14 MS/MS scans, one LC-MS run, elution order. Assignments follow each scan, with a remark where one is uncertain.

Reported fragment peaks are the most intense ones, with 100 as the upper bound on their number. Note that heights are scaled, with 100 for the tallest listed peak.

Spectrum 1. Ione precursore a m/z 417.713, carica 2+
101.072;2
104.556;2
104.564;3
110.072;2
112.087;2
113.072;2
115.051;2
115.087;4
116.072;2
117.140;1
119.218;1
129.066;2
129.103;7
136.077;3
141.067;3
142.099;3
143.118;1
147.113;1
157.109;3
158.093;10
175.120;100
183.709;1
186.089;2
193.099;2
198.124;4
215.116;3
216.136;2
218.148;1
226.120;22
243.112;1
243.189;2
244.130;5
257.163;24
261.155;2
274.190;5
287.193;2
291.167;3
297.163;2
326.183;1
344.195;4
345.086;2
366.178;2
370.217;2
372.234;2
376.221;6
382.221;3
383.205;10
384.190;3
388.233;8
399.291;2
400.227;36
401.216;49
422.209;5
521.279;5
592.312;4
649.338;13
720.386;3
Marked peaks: 147.113 (y1 +K) | 291.167 (y3 +GS) | 422.209 (y4 +M) | 521.279 (y5 +V) | 592.312 (y6 +A) | 649.338 (y7 +G) | 720.386 (y8 +A) | 115.051 (b2 +GG) | 186.089 (b3 +A) | 243.112 (b4 +G) | 129.103 (y1-H2O) | 216.136 (y2-H2O) | 158.093 (a3) | 215.116 (a4)
Possible sequences:
* GGAGAVMGSK (confidence 0.90)

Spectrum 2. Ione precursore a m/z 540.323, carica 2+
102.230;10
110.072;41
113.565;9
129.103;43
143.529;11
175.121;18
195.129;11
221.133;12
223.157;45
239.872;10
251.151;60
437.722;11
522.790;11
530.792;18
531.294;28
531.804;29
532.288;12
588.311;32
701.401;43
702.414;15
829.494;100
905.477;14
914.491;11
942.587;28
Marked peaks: 175.121 (y1 +R) | 588.311 (y5) | 701.401 (y6 +I) | 829.494 (y7 +K) | 942.587 (y8 +L) | 251.151 (b2 +HL) | 223.157 (a2) | 531.804 (p-NH3++) | 110.072 (imm H)
Possible sequences:
* HLKITSQPR (confidence 0.99)

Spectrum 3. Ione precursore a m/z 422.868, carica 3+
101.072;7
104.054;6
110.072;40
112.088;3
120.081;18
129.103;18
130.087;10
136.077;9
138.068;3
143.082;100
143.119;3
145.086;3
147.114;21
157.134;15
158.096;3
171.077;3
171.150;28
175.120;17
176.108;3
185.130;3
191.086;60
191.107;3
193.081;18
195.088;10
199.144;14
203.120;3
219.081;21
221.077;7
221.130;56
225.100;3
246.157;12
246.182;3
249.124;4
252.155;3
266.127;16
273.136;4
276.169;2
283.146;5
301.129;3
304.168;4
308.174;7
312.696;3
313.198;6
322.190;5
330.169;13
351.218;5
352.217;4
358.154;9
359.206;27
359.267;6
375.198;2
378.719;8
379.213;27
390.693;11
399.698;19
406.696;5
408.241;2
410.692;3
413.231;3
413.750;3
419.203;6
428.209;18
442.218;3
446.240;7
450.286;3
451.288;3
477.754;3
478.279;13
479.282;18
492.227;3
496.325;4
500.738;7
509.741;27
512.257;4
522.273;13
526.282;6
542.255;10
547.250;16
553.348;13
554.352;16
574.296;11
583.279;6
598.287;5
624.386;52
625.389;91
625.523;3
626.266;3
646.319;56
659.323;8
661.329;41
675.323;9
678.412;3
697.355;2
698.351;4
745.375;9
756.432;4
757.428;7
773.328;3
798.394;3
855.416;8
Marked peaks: 175.120 (y1 +R) | 246.157 (y2 +A) | 375.198 (y3 +E) | 446.240 (y4 +A) | 574.296 (y5 +Q) | 661.329 (y6 +S) | 798.394 (y7 +H) | 399.698 (y7++) | 855.416 (y8 +G) | 428.209 (y8++) | 509.741 (y9++ +Y) | 583.279 (y10++ +F) | 249.124 (b2 +TF) | 158.096 (y1-NH3) | 390.693 (y7-H2O++) | 419.203 (y8-H2O++) | 500.738 (y9-H2O++) | 221.130 (a2) | 358.154 (internal-YGH) | 101.072 (imm Q) | 110.072 (imm H) | 112.088 (imm R-NH3) | 120.081 (imm F) | 136.077 (imm Y)
Possible sequences:
* TFYGHSQAEAR (confidence 0.99)
Another precursor seems to contribute: SMAGHLVK (2+, m/z 421.73): 147.114 (y1) | 219.081 (b2) | 246.182 (y2) | 359.267 (y3) | 496.325 (y4) | 553.348 (y5) | 624.386 (y6)

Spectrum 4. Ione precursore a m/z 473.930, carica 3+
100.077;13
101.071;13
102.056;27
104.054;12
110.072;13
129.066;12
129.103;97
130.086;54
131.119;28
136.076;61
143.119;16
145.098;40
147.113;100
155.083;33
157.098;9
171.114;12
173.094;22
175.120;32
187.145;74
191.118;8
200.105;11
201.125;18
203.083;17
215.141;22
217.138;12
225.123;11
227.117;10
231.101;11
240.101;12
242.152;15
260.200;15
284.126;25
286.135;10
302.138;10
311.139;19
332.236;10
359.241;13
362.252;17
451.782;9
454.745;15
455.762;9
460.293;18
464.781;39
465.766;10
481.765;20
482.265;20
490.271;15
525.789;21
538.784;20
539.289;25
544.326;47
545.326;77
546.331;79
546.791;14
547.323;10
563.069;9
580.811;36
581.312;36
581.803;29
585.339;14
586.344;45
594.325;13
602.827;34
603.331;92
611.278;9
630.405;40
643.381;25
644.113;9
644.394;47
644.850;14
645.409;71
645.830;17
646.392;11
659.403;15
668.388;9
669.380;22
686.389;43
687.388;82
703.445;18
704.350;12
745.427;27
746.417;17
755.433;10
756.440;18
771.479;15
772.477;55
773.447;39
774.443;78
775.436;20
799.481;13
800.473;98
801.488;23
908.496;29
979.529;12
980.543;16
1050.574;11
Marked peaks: 147.113 (y1 +K) | 332.236 (y3 +GK) | 460.293 (y4 +Q) | 630.405 (y6 +GL) | 745.427 (y7 +D) | 908.496 (y8 +Y) | 454.745 (y8++) | 979.529 (y9 +A) | 490.271 (y9++) | 1050.574 (y10 +A) | 525.789 (y10++) | 242.152 (b2 +IQ) | 129.103 (y1-H2O) | 130.086 (y1-NH3) | 481.765 (y9-NH3++) | 580.811 (y11-H2O++) | 581.312 (y11-NH3++) | 644.850 (y12-H2O++) | 225.123 (b2-NH3) | 101.071 (imm Q) | 136.076 (imm Y) | 482.265 (y9-NH3++ M+1)
Possible sequences:
* IQQAAYDGLQGKK (confidence 0.99)

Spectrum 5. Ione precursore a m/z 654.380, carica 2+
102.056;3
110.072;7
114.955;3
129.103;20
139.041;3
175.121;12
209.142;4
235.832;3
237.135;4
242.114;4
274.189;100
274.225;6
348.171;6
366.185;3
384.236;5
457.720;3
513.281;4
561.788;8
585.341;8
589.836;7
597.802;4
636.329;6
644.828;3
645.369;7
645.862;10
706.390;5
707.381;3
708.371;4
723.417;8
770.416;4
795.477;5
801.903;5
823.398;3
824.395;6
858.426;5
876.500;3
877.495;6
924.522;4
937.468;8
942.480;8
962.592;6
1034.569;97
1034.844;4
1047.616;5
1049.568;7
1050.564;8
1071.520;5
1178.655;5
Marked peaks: 175.121 (y1 +R) | 274.189 (y2 +V) | 585.341 (y5 +PVD) | 795.477 (y7 +PI) | 924.522 (y8 +E) | 384.236 (b4) | 513.281 (b5 +E) | 723.417 (b7 +PI) | 1034.569 (b10 +PVD) | 706.390 (b7-NH3) | 645.369 (p-H2O++) | 645.862 (p-NH3++) | 102.056 (imm E)
Possible sequences:
* IGGREPIPVDVR (confidence 0.90)

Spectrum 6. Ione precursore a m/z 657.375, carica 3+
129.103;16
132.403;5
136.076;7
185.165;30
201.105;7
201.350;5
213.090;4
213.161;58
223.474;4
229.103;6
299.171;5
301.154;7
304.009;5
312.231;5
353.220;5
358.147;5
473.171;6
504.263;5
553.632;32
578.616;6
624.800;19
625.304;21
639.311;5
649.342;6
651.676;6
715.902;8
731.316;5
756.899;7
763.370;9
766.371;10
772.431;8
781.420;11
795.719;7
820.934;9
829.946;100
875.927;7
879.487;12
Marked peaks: 715.902 (y12++) | 781.420 (y13++ +M) | 829.946 (y14++ +P) | 553.632 (y14+++) | 879.487 (y15++ +V) | 213.161 (b2 +VL) | 312.231 (b3 +V) | 129.103 (y1-H2O) | 820.934 (y14-H2O++) | 185.165 (a2) | 201.105 (internal-PM-CO) | 229.103 (internal-PM) | 358.147 (internal-PME) | 473.171 (internal-PMED)
Possible sequences:
* VLVPMEDEIEIKNGKKK (confidence 0.90)

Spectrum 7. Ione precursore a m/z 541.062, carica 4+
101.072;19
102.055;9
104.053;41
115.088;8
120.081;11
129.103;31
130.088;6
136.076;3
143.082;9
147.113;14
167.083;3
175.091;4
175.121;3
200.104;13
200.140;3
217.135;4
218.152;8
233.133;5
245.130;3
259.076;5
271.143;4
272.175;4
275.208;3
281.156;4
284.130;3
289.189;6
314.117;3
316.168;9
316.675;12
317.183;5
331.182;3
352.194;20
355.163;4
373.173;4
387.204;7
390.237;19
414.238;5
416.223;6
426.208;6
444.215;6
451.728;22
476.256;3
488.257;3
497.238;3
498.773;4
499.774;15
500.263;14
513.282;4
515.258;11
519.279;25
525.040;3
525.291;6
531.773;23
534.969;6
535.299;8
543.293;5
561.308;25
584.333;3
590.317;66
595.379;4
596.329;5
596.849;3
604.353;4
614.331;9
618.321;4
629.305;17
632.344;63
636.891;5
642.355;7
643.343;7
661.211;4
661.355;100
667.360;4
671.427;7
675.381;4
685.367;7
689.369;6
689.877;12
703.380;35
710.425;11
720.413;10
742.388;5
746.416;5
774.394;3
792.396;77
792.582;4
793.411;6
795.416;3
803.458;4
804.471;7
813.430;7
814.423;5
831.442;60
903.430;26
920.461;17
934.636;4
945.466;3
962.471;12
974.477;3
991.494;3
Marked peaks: 175.121 (y1 +R) | 272.175 (y2 +P) | 500.263 (y4 +NN) | 629.305 (y5 +E) | 742.388 (y6 +I) | 934.636 (b8) | 595.379 (b11++ +PSA) | 710.425 (b13++ +TE) | 636.891 (b12-H2O++) | 102.055 (imm E)
Possible sequences:
* LLNRKPVLPSATEIENNPR (confidence 0.90)

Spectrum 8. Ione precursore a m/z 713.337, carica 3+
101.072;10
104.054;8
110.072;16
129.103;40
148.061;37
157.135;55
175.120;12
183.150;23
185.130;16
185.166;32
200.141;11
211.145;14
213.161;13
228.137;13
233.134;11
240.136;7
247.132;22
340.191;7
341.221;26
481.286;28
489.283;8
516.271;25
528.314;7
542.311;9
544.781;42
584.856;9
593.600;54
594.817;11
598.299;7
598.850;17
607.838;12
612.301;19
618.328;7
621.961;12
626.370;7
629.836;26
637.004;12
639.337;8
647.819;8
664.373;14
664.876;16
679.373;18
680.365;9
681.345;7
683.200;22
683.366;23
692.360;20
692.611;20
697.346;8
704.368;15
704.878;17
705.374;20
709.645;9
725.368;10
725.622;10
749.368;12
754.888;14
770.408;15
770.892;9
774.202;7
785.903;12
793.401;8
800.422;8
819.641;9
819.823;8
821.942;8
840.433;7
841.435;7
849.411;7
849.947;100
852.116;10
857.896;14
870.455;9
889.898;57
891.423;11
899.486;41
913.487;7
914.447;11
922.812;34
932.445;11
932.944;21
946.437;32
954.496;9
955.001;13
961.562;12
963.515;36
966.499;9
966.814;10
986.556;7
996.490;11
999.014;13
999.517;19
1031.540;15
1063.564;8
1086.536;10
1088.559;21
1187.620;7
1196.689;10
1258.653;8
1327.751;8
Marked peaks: 148.061 (y1 +E) | 247.132 (y2 +V) | 889.898 (b15++) | 946.437 (b16++ +I) | 104.054 (imm M) | 110.072 (imm H)
Possible sequences:
* MIKFAEKEM(ox)SEHGEDIVE (confidence 0.50)
* M(ox)IKFAEKEMSEHGEDIVE (confidence 0.10)

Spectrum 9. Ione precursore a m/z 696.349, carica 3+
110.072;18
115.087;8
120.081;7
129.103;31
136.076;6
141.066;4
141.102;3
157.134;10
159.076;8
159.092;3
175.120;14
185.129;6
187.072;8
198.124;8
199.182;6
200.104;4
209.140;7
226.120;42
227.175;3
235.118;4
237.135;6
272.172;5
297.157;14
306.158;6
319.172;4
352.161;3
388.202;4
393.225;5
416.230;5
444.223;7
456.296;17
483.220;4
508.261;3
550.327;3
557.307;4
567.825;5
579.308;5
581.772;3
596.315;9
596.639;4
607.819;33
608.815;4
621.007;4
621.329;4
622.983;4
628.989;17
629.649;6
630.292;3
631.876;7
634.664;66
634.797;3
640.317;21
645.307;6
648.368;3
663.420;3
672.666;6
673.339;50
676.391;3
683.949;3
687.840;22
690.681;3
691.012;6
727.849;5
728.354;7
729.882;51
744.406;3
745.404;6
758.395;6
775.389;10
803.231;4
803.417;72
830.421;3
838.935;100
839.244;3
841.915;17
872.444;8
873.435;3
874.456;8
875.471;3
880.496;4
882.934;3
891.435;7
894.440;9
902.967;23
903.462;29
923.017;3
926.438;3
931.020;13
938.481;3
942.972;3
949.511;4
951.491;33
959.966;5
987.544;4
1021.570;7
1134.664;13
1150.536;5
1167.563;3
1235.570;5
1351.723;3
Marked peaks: 175.120 (y1 +R) | 393.225 (y3 +FA) | 508.261 (y4 +D) | 645.307 (y5 +H) | 758.395 (y6 +L) | 872.444 (y7 +N) | 1167.563 (y10 +GTH) | 727.849 (y12++ +WT) | 841.915 (y14++ +DI) | 891.435 (y15++ +V) | 959.966 (y16++ +H) | 640.317 (y16+++) | 672.666 (y17+++ +P) | 306.158 (b3 +APH) | 1150.536 (y10-NH3) | 775.389 (y13-H2O++) | 882.934 (y15-NH3++) | 141.102 (a2) | 690.681 (p-NH3+++) | 110.072 (imm H) | 120.081 (imm F) | 159.092 (imm W) | 691.012 (p-NH3+++ M+1) | 728.354 (y12++ M+1)
Possible sequences:
* APHVDIWTGTHNLHDFAR (confidence 0.90)

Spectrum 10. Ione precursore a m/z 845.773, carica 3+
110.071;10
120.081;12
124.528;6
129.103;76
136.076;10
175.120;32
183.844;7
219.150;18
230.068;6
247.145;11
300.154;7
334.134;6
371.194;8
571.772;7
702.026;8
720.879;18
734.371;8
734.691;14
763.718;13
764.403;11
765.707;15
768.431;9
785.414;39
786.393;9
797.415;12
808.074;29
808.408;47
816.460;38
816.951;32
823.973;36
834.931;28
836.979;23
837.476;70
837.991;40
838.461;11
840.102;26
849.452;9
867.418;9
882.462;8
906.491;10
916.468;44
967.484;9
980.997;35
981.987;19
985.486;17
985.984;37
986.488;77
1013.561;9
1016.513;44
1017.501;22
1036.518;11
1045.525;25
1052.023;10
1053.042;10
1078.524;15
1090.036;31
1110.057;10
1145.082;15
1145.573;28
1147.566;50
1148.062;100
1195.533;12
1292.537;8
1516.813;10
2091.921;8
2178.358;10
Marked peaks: 175.120 (y1 +R) | 916.468 (y8) | 1045.525 (y9 +E) | 571.772 (y10++ +P) | 720.879 (y13++ +GLK) | 785.414 (y14++ +E) | 834.931 (y15++ +V) | 980.997 (y17++ +EY) | 1016.513 (y18++ +A) | 1090.036 (y19++ +F) | 1147.566 (y20++ +D) | 808.074 (y21+++ +K) | 867.418 (b7) | 1078.524 (b9-NH3) | 840.102 (p-NH3+++) | 120.081 (imm F) | 136.076 (imm Y) | 808.408 (y21+++ M+1) | 1148.062 (y20++ M+1)
Possible sequences:
* IKDFAEYVEGLKPEEAQREAGR (confidence 0.90)

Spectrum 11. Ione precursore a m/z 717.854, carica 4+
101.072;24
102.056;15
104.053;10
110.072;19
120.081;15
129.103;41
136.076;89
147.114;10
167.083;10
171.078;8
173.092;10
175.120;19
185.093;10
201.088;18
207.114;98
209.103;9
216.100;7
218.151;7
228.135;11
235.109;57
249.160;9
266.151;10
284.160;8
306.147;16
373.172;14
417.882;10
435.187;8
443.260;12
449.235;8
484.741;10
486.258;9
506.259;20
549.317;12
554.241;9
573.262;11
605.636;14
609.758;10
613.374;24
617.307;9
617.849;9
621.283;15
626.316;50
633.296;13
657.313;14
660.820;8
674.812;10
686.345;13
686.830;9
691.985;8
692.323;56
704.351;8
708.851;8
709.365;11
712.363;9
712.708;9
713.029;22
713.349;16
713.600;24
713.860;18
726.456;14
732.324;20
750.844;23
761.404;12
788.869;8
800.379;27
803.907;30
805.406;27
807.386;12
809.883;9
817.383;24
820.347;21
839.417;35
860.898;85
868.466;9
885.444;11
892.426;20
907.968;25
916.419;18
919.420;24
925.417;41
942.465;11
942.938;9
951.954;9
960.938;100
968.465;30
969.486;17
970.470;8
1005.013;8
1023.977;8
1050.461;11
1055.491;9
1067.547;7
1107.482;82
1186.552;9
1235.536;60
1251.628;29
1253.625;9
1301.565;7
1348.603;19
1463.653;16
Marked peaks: 175.120 (y1 +R) | 449.235 (y3 +HH) | 506.259 (y4 +G) | 621.283 (y5 +D) | 692.323 (y6 +A) | 805.406 (y7 +I) | 968.465 (y8 +Y) | 484.741 (y8++) | 1067.547 (y9 +V) | 1251.628 (y11 +PS) | 626.316 (y11++) | 417.882 (y11+++) | 216.100 (b2 +QS) | 617.307 (y11-H2O++) | 1253.625 (y22-H2O++) | 750.844 (b13-H2O++) | 800.379 (b14-H2O++) | 892.426 (b16-H2O++) | 1023.977 (b18-NH3++) | 101.072 (a1) | 713.349 (p-H2O++++) | 713.600 (p-NH3++++) | 266.151 (internal-VPS-H2O) | 284.160 (internal-VPS) | 102.056 (imm E) | 110.072 (imm H) | 120.081 (imm F) | 136.076 (imm Y)
Possible sequences:
* QSEQDEIRAGFEQVPSVYIADGHHR (confidence 0.90)

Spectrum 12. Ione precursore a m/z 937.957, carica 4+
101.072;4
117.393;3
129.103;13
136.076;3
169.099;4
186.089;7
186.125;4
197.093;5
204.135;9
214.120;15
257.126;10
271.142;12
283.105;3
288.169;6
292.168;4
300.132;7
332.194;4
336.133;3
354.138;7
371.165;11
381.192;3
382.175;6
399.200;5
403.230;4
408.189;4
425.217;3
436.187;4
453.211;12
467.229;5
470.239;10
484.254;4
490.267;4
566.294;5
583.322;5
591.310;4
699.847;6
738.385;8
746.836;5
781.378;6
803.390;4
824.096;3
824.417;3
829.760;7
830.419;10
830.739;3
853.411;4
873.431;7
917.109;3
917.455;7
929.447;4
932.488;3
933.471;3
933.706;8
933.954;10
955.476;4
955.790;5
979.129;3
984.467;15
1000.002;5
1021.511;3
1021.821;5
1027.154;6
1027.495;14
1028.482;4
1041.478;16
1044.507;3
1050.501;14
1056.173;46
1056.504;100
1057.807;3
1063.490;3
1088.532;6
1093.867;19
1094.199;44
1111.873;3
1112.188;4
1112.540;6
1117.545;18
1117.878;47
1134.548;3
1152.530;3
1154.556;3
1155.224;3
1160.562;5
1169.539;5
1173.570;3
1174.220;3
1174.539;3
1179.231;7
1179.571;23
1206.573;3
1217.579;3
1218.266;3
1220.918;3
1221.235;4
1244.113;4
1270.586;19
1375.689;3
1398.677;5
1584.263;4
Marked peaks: 204.135 (y2 +GK) | 332.194 (y3 +Q) | 403.230 (y4 +A) | 490.267 (y5 +S) | 591.310 (y6 +T) | 738.385 (y7 +F) | 853.411 (y8 +D) | 1041.478 (y10 +GM) | 1169.539 (y11 +Q) | 1270.586 (y12 +T) | 1398.677 (y13 +K) | 699.847 (y13++) | 781.378 (y14++ +Y) | 873.431 (y16++ +AL) | 1244.113 (y23++) | 829.760 (y23+++) | 917.109 (y25+++ +FD) | 955.476 (y26+++ +D) | 984.467 (y27+++ +S) | 1027.154 (y28+++ +Q) | 1056.173 (y29+++ +S) | 1093.867 (y30+++ +I) | 1117.545 (y31+++ +A) | 1179.231 (y33+++ +GQ) | 214.120 (b2 +VN) | 271.142 (b3 +G) | 399.200 (b4 +Q) | 470.239 (b5 +A) | 583.322 (b6 +I) | 129.103 (y1-H2O) | 197.093 (b2-NH3) | 381.192 (b4-H2O) | 382.175 (b4-NH3) | 453.211 (b5-NH3) | 566.294 (b6-NH3) | 929.447 (b18-NH3++) | 186.125 (a2) | 933.471 (p-H2O++++) | 933.706 (p-NH3++++) | 257.126 (internal-GQA) | 300.132 (internal-NGQ) | 101.072 (imm Q) | 136.076 (imm Y) | 933.954 (p-NH3++++ M+1) | 1027.495 (y28+++ M+1) | 1056.504 (y29+++ M+1) | 1094.199 (y30+++ M+1) | 1117.878 (y31+++ M+1) | 1179.571 (y33+++ M+1)
Possible sequences:
* VNGQAISQSDFDQRVAASEALYKTQGMDFTSAQGK (confidence 0.99)

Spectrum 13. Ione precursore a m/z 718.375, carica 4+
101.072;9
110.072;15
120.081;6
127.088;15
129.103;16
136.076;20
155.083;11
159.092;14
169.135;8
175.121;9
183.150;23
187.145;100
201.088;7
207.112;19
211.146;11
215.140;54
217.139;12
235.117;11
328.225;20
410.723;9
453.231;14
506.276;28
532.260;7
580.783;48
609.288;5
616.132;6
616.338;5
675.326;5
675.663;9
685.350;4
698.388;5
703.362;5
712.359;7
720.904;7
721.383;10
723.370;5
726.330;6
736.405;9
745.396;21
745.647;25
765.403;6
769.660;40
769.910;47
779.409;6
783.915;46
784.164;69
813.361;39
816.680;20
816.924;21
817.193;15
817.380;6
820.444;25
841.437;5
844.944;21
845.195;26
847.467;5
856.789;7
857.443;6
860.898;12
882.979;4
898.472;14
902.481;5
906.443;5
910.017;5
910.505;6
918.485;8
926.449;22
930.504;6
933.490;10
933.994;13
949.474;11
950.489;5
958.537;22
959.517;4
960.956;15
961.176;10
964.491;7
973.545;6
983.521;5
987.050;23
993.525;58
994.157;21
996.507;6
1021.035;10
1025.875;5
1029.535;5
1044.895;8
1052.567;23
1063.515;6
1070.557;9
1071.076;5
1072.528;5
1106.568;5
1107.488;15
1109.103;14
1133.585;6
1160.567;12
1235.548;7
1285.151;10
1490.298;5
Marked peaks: 175.121 (y1 +R) | 506.276 (y4 +PAY) | 906.443 (y7 +WDV) | 201.088 (b2 +AE) | 898.472 (b8) | 933.490 (b18++) | 1133.585 (b21++ +VWD) | 1106.568 (b10-H2O) | 136.076 (imm Y) | 159.092 (imm W) | 933.994 (b18++ M+1)
Possible sequences:
* AEEARDILPESVKALGADVWDVPAYR (confidence 0.90)
Another precursor seems to contribute: TILMGPPGAGKGTQAAVLVDRFHIPHISTGDMFR (5+, m/z 718.98): 215.140 (b2) | 328.225 (b3) | 453.231 (y3) | 726.330 (y6) | 813.361 (y7) | 926.449 (y8) | 1160.567 (y10)

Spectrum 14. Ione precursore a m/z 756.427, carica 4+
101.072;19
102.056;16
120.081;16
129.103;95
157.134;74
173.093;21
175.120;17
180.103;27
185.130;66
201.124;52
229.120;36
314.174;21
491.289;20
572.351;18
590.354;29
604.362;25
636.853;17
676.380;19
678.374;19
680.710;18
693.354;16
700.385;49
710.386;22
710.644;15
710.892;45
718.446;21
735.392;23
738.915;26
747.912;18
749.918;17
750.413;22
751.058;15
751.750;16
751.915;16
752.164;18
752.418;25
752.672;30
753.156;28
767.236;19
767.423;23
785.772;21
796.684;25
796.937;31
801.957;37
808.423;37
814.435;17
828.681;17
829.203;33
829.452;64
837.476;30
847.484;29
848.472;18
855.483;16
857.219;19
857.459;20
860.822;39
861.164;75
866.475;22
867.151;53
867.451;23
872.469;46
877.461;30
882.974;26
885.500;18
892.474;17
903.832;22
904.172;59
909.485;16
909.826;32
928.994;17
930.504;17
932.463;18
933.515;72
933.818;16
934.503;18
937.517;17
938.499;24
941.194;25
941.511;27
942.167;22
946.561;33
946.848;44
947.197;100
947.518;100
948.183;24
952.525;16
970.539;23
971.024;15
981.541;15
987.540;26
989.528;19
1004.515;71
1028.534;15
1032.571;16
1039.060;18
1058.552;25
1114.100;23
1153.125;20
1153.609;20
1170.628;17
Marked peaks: 491.289 (y5) | 590.354 (y6 +V) | 718.446 (y7 +K) | 847.484 (y8 +E) | 946.561 (y9 +V) | 801.957 (y16++) | 837.476 (y17++ +A) | 860.822 (y25+++) | 903.832 (y26+++ +E) | 946.848 (y27+++ +E) | 185.130 (b2 +AL) | 314.174 (b3 +E) | 937.517 (b8) | 710.892 (b13++) | 989.528 (b19++) | 1039.060 (b20++ +V) | 1153.125 (b22++ +VE) | 129.103 (y1-H2O) | 572.351 (y6-H2O) | 700.385 (y14-H2O++) | 885.500 (y18-H2O++) | 1032.571 (b9-H2O) | 157.134 (a2) | 751.915 (p-H2O++++) | 752.164 (p-NH3++++) | 101.072 (imm Q) | 102.056 (imm E) | 752.418 (p-NH3++++ M+1) | 752.672 (p-NH3++++ M+2) | 861.164 (y25+++ M+1) | 904.172 (y26+++ M+1)
Possible sequences:
* ALEEPLRQIANNAGKEGSVVVEKVLSSGK (confidence 0.90)

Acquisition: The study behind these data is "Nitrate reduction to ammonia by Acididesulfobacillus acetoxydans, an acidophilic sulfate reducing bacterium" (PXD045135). Sample species: Acididesulfobacillus acetoxydans. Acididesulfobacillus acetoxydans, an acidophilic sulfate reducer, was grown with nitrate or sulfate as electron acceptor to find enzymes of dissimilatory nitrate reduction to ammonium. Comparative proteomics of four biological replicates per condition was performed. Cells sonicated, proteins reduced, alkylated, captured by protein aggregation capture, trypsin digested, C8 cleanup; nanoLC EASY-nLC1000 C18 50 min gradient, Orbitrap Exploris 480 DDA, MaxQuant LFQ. Sample details: strain: DSM 29876; material: cells; medium: anoxic basal medium with glycerol and yeast extract; time: mid-exponential phase; treatment: sulfate as electron acceptor (20 mM sulfate). Digested with trypsin. These are HCD spectra acquired on Orbitrap Exploris 480.